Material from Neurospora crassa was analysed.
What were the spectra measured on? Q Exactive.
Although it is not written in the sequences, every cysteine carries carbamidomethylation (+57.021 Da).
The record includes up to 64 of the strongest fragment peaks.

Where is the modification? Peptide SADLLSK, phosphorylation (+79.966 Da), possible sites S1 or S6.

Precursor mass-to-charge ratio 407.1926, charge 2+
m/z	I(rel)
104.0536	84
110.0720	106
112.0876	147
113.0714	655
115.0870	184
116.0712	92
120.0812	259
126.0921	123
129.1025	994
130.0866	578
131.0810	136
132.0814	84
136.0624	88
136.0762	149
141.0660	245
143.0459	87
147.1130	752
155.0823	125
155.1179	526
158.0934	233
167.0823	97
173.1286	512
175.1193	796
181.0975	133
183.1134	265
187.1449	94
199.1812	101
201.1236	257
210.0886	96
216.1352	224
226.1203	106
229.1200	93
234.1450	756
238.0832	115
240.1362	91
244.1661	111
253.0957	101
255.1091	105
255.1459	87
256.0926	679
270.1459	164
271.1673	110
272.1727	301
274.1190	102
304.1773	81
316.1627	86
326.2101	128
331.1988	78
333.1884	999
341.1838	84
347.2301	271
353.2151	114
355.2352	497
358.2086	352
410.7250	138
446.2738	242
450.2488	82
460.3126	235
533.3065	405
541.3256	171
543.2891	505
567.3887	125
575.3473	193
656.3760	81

The fragment evidence, y2 at 234.1450, y3 at 347.2301 and y4 at 460.3126, agrees with S1 but not with S6. The modified site is S1, giving S[+79.9663]ADLLSK.

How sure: near certain, 99%
Peak assignments: 129.1025 y1-H2O, 130.0866 y1-NH3, 141.0660 b2-H3PO4, 147.1130 y1, 216.1352 y2-H2O, 234.1450 y2, 256.0926 b3-H3PO4, 347.2301 y3, 358.2086 precursor-H3PO4(2+), 460.3126 y4, 575.3473 y5